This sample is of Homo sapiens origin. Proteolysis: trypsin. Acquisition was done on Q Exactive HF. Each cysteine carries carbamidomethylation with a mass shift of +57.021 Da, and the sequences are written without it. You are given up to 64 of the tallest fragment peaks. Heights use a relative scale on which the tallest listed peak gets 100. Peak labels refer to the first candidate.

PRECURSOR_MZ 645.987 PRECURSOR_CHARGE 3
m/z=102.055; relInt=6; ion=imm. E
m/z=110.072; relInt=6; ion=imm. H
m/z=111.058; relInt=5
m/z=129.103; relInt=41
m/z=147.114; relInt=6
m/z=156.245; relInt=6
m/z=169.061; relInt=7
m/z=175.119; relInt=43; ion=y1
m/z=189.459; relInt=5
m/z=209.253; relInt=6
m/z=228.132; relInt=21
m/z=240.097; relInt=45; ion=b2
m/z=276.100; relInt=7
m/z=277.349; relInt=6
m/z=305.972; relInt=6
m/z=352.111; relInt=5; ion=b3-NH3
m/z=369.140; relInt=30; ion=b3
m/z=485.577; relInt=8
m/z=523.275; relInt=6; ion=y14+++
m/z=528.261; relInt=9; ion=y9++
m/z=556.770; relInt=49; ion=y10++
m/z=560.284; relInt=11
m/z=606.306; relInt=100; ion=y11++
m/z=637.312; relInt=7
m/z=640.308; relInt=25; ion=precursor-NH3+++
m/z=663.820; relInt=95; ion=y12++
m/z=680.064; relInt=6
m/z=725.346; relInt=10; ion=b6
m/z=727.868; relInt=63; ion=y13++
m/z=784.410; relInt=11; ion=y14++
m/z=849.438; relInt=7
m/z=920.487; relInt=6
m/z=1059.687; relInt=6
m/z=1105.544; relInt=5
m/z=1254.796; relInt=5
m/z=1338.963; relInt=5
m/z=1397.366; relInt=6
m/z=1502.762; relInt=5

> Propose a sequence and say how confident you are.
(-17.03)-QQELKDVGHRDQMAAAR (0.99)